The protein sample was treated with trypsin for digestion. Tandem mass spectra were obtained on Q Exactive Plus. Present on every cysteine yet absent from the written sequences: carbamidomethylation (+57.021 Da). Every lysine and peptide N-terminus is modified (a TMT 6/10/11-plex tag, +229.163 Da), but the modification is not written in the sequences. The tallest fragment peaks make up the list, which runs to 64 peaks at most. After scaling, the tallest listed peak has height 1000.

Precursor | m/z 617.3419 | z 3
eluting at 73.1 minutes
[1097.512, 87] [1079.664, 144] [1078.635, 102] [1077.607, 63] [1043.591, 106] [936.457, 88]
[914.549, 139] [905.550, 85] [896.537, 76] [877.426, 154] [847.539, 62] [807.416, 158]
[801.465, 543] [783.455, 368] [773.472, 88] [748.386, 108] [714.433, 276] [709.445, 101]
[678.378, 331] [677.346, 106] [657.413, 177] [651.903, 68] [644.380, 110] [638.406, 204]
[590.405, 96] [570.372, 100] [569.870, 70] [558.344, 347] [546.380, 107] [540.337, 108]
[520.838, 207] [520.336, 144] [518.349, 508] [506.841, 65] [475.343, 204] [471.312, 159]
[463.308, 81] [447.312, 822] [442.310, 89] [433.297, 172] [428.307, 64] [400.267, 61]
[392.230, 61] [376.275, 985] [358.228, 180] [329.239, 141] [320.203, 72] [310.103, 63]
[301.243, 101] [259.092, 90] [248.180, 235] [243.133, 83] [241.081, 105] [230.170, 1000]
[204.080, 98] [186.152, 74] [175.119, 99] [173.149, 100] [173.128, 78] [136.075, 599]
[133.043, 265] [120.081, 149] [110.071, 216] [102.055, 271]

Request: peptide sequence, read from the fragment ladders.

Given a precursor m/z of 617.3419 and a charge of 3+, the neutral mass equals 1849.004 Da.

y ladder from the C-terminus, baseline water + proton = 19.018:
y1 376.275: +357.257 = K(+229.16)
y2 447.312: +71.037 = A
y3 518.349: +71.037 = A
y4 678.378: +160.029 = C(+57.02)
y5 807.416: +129.038 = E
y6 936.457: +129.041 = E
Remainder from the last y ion to MH+: 913.55 = a gap (residues unknown)

b series, read from the N-terminus, starting from a proton (1.007):
b1 358.228: +357.221 = Q with the terminal +229.16
b2 471.312: +113.084 = L/I
b3 558.344: +87.032 = S
b4 657.413: +99.069 = V
b5 714.433: +57.020 = G
b6 801.465: +87.032 = S
b7 914.549: +113.084 = L/I
b8 1043.591: +129.042 = E

The peptide that matches is QLSVGSIEECAAK, with a calculated mass of 1849.002 Da. The ladders do not distinguish L from I.

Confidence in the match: 0.99
Annotation: 230.170 tag ion | 376.275 y1 | 447.312 y2 | 801.465 b6 | 518.349 y3 | 783.455 b6-H2O | 558.344 b3 | 678.378 y4 | 714.433 b5 | 102.055 Imm-E | 133.043 Imm-C(cam) | 358.228 b1 | 657.413 b4 | 471.312 b2 | 807.416 y5 | 914.549 b7 | 540.337 b3-H2O | 1043.591 b8 | 241.081 EE-H2O internal | 259.092 EE internal | 936.457 y6 | 773.472 a6 | 243.133 IE internal | 896.537 b7-H2O